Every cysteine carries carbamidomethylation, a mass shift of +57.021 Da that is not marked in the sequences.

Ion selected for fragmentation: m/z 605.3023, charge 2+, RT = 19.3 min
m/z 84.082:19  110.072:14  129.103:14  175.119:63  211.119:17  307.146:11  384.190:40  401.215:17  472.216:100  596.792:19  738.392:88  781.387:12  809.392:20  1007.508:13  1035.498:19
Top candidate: AREDHTVPER, 90%
Formula: C49H80N18O18 | Precursor error: +0.2 ppm | Cleavages seen: 3 of 9 | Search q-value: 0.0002 | From protein: Inter-alpha-trypsin inhibitor heavy chain H3 (Itih3, Q61704) | Residues: 376-385 | Order not shown by the fragments: A1-D4, H5-V7, P8-E9
Labelled peaks: Imm-H = 110.07 | y1 = 175.12 | b2-NH3 = 211.12 | y3-NH3 = 384.19 | y3 = 401.22 | b4 = 472.22 | precursor-NH3 2+ = 596.79 | y6 = 738.39 | b7 = 809.39 | b9 = 1035.50

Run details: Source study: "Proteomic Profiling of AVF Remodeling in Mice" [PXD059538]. The sample under study is from Mus musculus. Experimental condition: material: inferior vena cava tissue; time: postoperative day 7. Peptides were generated by digestion with trypsin. Data were collected on Q Exactive HF.